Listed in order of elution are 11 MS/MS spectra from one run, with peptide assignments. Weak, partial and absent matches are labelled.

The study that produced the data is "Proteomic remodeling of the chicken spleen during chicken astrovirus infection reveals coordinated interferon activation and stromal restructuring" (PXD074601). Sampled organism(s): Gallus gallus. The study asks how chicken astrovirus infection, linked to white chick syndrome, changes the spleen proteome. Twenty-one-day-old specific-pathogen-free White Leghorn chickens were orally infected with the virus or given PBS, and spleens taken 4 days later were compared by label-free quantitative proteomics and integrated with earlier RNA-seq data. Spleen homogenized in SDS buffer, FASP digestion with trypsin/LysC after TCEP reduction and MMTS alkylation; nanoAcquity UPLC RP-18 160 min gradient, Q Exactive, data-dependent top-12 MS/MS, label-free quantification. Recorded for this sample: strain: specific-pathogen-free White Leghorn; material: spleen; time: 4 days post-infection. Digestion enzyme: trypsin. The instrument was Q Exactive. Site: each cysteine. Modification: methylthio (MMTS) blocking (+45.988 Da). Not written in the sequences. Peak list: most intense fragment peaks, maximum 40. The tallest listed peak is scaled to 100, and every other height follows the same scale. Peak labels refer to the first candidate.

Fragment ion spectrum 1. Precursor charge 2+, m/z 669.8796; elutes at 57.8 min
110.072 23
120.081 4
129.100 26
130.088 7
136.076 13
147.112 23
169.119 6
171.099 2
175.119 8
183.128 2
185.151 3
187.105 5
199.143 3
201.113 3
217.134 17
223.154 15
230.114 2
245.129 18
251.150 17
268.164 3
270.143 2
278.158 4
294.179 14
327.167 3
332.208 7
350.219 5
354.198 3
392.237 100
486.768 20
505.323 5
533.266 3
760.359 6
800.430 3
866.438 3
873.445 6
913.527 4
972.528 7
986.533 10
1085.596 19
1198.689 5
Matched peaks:
175.119	y_1 +R
760.359	y_7
873.445	y_8 +I
986.533	y_9 +L
1085.596	y_10 +V
1198.689	y_11 +L
251.150	b_2 +HL
350.219	b_3 +V
332.208	b_3-H2O
223.154	a_2
110.072	imm. H
Proposed peptide: HLVLIAQEEGAR as its M+3 isotope [secure, 99%]
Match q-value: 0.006
Protein match: Argininosuccinate synthase (ASS1, Q5ZJ23)
Order not shown by the fragments: A6-A11

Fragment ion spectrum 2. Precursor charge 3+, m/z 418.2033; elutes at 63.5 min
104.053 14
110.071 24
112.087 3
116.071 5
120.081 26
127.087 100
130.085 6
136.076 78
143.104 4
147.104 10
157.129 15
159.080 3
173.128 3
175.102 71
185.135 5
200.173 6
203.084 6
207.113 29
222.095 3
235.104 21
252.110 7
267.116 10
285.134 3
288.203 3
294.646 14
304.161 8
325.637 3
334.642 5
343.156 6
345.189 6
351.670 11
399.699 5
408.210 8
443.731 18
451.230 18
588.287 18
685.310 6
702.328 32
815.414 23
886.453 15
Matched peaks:
304.161	y_2 +ER
451.230	y_3 +F
588.287	y_4 +H
294.646	y_4++
702.328	y_5 +N
351.670	y_5++
815.414	y_6 +L
408.210	y_6++
886.453	y_7 +A
443.731	y_7++
203.084	b_2 +AM
685.310	y_5-NH3
343.156	y_5-NH3++
399.699	y_6-NH3++
252.110	int NH
285.134	int HF
104.053	imm. M
110.071	imm. H
112.087	imm. R-NH3
120.081	imm. F
136.076	imm. Y
Proposed peptide: AMYALNHFER as its M+1 isotope [secure, 99%]
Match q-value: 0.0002
Order not shown by the fragments: A1-M2, E9-R10

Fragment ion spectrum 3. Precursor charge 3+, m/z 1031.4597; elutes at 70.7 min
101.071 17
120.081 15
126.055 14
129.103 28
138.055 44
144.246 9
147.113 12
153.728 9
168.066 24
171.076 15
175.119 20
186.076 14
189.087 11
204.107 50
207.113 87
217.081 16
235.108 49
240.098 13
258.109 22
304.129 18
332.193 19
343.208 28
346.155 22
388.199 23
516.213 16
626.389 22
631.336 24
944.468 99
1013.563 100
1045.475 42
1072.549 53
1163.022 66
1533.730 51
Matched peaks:
147.113	y_1 +K
332.193	y_3 +QG
631.336	y_6 +EGL
944.468	y_9 +PTD
1072.549	y_10 +K
1045.475	y_19++
235.108	b_2 +SF
129.103	y_1-H2O
304.129	b_3-H2O
207.113	a_2
101.071	imm. Q
120.081	imm. F
Proposed peptide: SFSTSEQSFDTEDDQQSVKPTDEGLQGK as its M+2 isotope [favoured, 65%]; SFSTSEQSFDTEDDQ(deam)QSVKPTDEGLQGK as its M+1 isotope [outside chance, 10%]; SFSTSEQSFDTEDDQQ(deam)SVKPTDEGLQGK as its M+1 isotope [outside chance, 10%]
Protein match: A-kinase anchoring protein 12 (AKAP12, A0A8V0XQ88)

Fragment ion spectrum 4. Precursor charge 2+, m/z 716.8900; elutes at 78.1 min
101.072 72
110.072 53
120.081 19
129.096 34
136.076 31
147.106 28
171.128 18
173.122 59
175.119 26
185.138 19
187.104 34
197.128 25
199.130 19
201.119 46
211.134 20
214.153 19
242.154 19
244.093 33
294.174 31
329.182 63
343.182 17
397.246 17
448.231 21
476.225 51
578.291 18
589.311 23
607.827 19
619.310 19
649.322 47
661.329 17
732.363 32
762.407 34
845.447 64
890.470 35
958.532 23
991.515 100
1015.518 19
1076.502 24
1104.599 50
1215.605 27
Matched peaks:
175.119	y_1 +R
578.291	y_5
649.322	y_6 +A
762.407	y_7 +L
890.470	y_8 +Q
991.515	y_9 +T
1104.599	y_10 +I
329.182	b_3 +SLQ
607.827	y_11-H2O++
101.072	imm. Q
Proposed peptide: SLQITQLANSTTR [secure, 99%]
Precursor error: -1.9 ppm
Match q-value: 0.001
Protein match: Hydroxyacyl-coenzyme A dehydrogenase, mitochondrial (HADH, A0A8V0XIM8)
Order not shown by the fragments: S1-Q3, N9-T12

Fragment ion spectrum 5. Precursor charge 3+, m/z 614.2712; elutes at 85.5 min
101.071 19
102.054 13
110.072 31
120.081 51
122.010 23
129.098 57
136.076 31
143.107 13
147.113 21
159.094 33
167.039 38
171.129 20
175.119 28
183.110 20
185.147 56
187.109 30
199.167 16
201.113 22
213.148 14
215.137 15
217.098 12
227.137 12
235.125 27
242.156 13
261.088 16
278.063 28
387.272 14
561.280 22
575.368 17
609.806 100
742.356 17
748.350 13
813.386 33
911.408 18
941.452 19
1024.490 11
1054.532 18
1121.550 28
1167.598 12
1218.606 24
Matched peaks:
175.119	y_1 +R
748.350	y_5
911.408	y_6 +Y
1024.490	y_7 +L
1121.550	y_8 +P
561.280	y_8++
1218.606	y_9 +P
609.806	y_9++
278.063	b_2 +CQ
122.010	a_1
101.071	imm. Q
102.054	imm. E
110.072	imm. H
136.076	imm. Y
159.094	imm. W
Proposed peptide: CQASGEPPLYYHWSR as its M+1 isotope [secure, 99%]
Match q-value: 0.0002
Order not shown by the fragments: C1-Q2, A3-E6, Y11-S14

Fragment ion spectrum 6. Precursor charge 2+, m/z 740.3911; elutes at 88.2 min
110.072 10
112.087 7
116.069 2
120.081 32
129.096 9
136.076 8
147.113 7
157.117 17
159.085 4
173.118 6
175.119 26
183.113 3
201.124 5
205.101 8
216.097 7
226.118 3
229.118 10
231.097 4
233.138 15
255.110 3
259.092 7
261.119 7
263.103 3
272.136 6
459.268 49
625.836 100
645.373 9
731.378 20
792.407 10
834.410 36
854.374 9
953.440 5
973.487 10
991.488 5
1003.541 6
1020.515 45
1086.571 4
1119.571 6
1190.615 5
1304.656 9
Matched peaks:
175.119	y_1 +R
459.268	y_4 +VAN
834.410	y_7 +PYD
625.836	y_10++ +FIR
229.118	b_2 +LD
645.373	b_5 +FIR
1020.515	b_8 +PYD
1119.571	b_9 +V
1190.615	b_10 +A
1304.656	b_11 +N
272.136	y_2-NH3
973.487	y_8-NH3
1086.571	y_9-NH3
201.124	a_2
731.378	prec-NH3++
263.103	int DF
112.087	imm. R-NH3
120.081	imm. F
136.076	imm. Y
Proposed peptide: LDFIRPYDVANR as its M+1 isotope [secure, 99%]
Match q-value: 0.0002
Protein match: Proteasome subunit beta (cpsmb7, Q7ZT63)
Order not shown by the fragments: L1-D2, F3-R5, P6-D8

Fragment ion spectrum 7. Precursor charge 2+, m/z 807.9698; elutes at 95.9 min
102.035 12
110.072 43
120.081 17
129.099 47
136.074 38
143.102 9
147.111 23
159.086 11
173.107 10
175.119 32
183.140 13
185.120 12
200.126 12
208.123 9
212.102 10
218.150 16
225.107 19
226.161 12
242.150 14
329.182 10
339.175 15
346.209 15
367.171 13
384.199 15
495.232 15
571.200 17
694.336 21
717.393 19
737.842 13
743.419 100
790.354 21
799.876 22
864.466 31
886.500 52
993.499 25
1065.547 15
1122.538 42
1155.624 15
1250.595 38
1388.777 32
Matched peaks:
147.111	y_1 +K
218.150	y_2 +A
346.209	y_3 +Q
864.466	y_7
1065.547	y_9 +SN
1388.777	y_12 +PLL
743.419	y_13++ +P
1155.624	b_10
329.182	y_3-NH3
136.074	imm. Y
Proposed peptide: KPPLLSNLEYIQAK as its M+1 isotope [secure, 99%]
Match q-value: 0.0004
Protein match: Poly [ADP-ribose] polymerase 1 (PARP1, P26446)
Order not shown by the fragments: P3-L5, S6-N7, L8-Y10

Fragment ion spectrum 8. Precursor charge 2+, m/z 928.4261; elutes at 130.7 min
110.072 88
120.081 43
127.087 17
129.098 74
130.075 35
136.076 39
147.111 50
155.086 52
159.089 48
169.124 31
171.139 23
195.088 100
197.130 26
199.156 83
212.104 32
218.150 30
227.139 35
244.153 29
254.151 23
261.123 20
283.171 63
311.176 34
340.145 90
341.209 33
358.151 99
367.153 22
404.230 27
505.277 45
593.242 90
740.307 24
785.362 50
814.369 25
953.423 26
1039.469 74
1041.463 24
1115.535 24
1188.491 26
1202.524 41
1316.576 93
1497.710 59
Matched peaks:
147.111	y_1 +K
367.153	y_3 +AC
593.242	y_5 +PE
740.307	y_6 +F
1188.491	y_10
1497.710	y_13 +PVI
195.088	b_2 +HG
358.151	b_3 +Y
1115.535	b_10
340.145	b_3-H2O
197.130	int PV
261.123	int YP
110.072	imm. H
120.081	imm. F
136.076	imm. Y
Proposed peptide: HGYPVIAYDVFPEACK as its M+1 isotope [favoured, 75%]

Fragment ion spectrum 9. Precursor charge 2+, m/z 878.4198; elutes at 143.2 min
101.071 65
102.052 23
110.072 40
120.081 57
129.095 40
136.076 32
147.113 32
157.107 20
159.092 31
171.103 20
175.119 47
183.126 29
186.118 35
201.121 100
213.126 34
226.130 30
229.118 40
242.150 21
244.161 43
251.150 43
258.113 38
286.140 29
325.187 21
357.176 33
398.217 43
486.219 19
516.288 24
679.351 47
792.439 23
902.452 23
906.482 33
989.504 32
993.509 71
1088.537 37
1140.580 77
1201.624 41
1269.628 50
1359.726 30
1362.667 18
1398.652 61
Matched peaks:
175.119	y_1 +R
516.288	y_4 +NNI
679.351	y_5 +Y
792.439	y_6 +L
906.482	y_7 +N
993.509	y_8 +S
1140.580	y_9 +F
1269.628	y_10 +E
1398.652	y_11 +E
229.118	b_2 +DL
357.176	b_3 +Q
486.219	b_4 +E
157.107	y_1-H2O
201.121	a_2
242.150	int LQ
101.071	imm. Q
120.081	imm. F
136.076	imm. Y
Proposed peptide: DLQEEFSNLYNNIR as its M+1 isotope [secure, 99%]
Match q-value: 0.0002
Protein match: E3 UFM1-protein ligase 1 (UFL1, Q5ZMG1)
Order not shown by the fragments: D1-L2, N11-I13

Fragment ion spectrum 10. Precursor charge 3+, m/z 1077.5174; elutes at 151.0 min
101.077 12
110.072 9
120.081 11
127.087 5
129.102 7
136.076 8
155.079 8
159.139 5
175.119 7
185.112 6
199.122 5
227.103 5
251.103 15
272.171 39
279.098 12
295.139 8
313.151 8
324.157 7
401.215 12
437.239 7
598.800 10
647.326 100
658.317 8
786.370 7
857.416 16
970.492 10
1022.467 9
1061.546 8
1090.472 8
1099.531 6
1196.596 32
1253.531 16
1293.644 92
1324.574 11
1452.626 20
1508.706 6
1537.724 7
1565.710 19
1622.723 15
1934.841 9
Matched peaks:
175.119	y_1 +R
272.171	y_2 +P
401.215	y_3 +E
658.317	y_6 +AAD
786.370	y_7 +Q
857.416	y_8 +A
970.492	y_9 +L
1099.531	y_10 +E
1196.596	y_11 +P
598.800	y_11++
1293.644	y_12 +P
647.326	y_12++
1508.706	y_14 +SQ
279.098	b_2 +DY
1090.472	b_9
1253.531	b_10 +Y
1324.574	b_11 +A
1452.626	b_12 +Q
1565.710	b_13 +L
1622.723	b_14 +G
251.103	a_2
1537.724	a_13
127.087	int GP-CO
155.079	int GP
227.103	int PE
295.139	int PSQ-H2O
313.151	int PSQ
324.157	int PPE
437.239	int PPEL
110.072	imm. H
120.081	imm. F
136.076	imm. Y
Proposed peptide: DYLGDFIEHYAQLGPSQPPELAQAADEPR as its M+3 isotope [secure, 98%]
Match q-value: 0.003
Protein match: Purine rich element binding protein A (PURA, A0A1D5PBN9)
Order not shown by the fragments: D1-Y2, L3-H9, S16-Q17, A24-D26

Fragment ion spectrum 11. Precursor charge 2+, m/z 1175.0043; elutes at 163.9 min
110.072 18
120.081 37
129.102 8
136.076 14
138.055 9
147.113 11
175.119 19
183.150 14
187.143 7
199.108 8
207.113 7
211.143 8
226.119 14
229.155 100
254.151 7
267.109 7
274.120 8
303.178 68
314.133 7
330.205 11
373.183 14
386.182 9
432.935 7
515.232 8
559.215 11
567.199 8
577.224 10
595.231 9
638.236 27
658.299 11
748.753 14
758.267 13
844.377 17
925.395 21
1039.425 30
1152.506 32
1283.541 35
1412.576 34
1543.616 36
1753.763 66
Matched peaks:
175.119	y_1 +R
303.178	y_2 +Q
567.199	y_4 +CD
638.236	y_5 +A
925.395	y_8 +SSI
1039.425	y_9 +N
1152.506	y_10 +L
1283.541	y_11 +M
1412.576	y_12 +E
1543.616	y_13 +M
1753.763	y_15 +PI
595.231	b_6
274.120	b_3-H2O
577.224	b_6-H2O
207.113	a_2
183.150	int PI-CO
211.143	int PI
314.133	int TDP
120.081	imm. F
Proposed peptide: FSGSTDPIMEMLNSSIACDQR as its M+1 isotope [secure, 99%]
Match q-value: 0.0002
Order not shown by the fragments: F1-D6, P7-I8, S14-I16, C18-D19